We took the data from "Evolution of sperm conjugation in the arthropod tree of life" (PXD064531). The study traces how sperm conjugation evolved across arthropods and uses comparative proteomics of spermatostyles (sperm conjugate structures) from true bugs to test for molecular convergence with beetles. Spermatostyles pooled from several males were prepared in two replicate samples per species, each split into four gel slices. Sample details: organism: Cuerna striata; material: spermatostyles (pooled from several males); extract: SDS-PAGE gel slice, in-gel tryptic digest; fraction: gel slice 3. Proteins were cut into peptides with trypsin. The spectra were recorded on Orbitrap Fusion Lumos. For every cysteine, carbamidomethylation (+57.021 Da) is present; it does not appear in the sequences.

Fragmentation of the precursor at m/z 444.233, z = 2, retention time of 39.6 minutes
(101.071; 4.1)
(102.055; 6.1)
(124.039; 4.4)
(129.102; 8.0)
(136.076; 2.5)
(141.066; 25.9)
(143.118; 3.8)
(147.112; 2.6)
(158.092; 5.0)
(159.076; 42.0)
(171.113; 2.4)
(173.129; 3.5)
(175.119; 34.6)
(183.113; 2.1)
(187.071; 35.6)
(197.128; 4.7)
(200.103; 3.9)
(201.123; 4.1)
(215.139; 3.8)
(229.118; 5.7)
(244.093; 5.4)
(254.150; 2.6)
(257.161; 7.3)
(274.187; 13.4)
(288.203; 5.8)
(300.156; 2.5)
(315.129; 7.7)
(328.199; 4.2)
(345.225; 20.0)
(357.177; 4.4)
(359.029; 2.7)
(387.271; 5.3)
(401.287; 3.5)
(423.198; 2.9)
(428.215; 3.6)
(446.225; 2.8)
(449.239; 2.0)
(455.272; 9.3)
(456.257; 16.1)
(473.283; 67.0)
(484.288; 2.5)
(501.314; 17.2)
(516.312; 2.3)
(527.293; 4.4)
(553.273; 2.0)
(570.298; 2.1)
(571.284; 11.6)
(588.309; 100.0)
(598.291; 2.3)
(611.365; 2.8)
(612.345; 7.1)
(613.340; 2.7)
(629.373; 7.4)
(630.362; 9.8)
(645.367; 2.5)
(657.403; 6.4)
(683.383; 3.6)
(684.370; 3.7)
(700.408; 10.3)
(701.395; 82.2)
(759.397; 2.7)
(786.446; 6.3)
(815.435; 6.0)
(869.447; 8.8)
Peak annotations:
  175.119 y1
  274.187 y2
  345.225 y3
  473.283 y4
  588.309 y5
  701.395 y6
  187.071 b2
  300.156 b3
  158.092 y1-NH3
  257.161 y2-NH3
  328.199 y3-NH3
  455.272 y4-H2O
  456.257 y4-NH3
  570.298 y5-H2O
  571.284 y5-NH3
  683.383 y6-H2O
  684.370 y6-NH3
  159.076 a2
  143.118 internal AV-CO
  171.113 internal AV
  200.103 internal QA
  201.123 internal LD-CO
  229.118 internal LD
  244.093 internal DQ
  315.129 internal DQA
  357.177 internal LDQ
  428.215 internal LDQA
  101.071 imm Q
  102.055 imm E
Hits: {"GELDQAVR": 0.99}
Mods: none
Chemical formula: C36H62N12O14
Calculated monoisotopic mass: 886.4508 Da
Backbone bonds with an ion: 6 of 7
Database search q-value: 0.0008
Neutral mass: 886.451 Da